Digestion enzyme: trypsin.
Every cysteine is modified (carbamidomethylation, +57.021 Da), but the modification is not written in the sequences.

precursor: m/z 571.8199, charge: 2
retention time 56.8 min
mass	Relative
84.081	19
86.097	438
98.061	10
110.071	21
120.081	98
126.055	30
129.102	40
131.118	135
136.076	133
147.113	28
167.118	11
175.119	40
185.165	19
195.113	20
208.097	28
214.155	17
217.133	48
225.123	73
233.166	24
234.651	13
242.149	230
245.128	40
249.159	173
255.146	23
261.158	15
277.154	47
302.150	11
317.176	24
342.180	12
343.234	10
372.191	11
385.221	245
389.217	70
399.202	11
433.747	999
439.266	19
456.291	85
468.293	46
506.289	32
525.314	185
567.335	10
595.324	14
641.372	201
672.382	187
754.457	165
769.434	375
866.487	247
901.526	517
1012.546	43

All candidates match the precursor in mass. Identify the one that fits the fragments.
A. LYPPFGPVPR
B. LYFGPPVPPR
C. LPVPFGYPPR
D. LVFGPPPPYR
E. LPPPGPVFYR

LYPPFGPVPR, option A. Matched b and y fragment ions: 9 for A, 5 for B, 1 for C, 1 for D and 1 for E.

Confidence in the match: near certain, 99%
Peaks accounted for:
175.119: y1
468.293: y4
525.314: y5
672.382: y6
769.434: y7
385.221: y7 2+
866.487: y8
433.747: y8 2+
277.154: b2
255.146: y2-NH3
249.159: a2
167.118: internal PP-CO
195.113: internal PP
217.133: internal PF-CO
245.128: internal PF
302.150: internal PFG
342.180: internal PPF
399.202: internal PPFG
595.324: internal PPFGPV
86.097: immonium L/I
120.081: immonium F
136.076: immonium Y
Looks chimeric with: LQFLANPALR (2+, m/z 571.84): b2 242.149, b3 389.217, y4 456.291, y6 641.372, y7 754.457, y8 901.526